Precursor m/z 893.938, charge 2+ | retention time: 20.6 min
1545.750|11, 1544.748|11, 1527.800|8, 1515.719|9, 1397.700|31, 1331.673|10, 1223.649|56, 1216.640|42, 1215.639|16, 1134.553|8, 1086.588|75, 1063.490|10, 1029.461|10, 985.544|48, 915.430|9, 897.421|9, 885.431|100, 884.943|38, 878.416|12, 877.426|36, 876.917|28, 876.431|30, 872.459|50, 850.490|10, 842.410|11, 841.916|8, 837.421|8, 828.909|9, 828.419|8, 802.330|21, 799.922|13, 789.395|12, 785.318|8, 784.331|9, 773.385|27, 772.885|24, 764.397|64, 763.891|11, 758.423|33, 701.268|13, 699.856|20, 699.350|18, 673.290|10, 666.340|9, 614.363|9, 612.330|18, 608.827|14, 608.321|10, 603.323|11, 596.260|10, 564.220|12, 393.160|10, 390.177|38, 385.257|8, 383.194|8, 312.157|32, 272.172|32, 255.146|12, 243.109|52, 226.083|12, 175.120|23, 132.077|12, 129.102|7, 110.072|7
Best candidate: NQFC[+71.0371]HTLNGSGTALPR - fairly confident
Molecular formula: C75H119N25O24S; Theoretical neutral mass: 1785.8581 Da; Matched intensity: 62%; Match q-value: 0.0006; Protein: Serine--tRNA ligase (serS, B2UPP6); Taxon: Akkermansia muciniphila; Precursor neutral mass: 1785.861 Da
Peak annotations: immonium H 110.072 | y1 175.120 | b2-NH3 226.083 | b2 243.109 | y2-NH3 255.146 | y2 272.172 | y3 385.257 | b3 390.177 | b4 564.220 | y12-H2O++ 603.323 | y12++ 612.330 | y6 614.363 | y13++ 699.350 | y13++ M+1 699.856 | y8 758.423 | y14-H2O++ 763.891 | y14++ 772.885 | y14++ M+1 773.385 | b6-H2O 784.331 | b6 802.330 | y9 872.459 | parent-H2O++ 884.943 | parent-NH3++ 885.431 | y10 985.544 | b8 1029.461 | y11 1086.588 | y12 1223.649 | y13 1397.700 | b14 1515.719 | y14 1544.748 | y14 M+1 1545.750

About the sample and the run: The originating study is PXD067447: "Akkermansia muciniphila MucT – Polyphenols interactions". The sample was prepared from Akkermansia muciniphila ATCC BAA-835. Recorded for this sample: strain: MucT (ATCC BAA-835); material: cells; medium: basal medium; treatment: vehicle control; time: 12 h. Proteolytic enzyme: trypsin. Fragmentation: HCD; instrument: Orbitrap Exploris 480.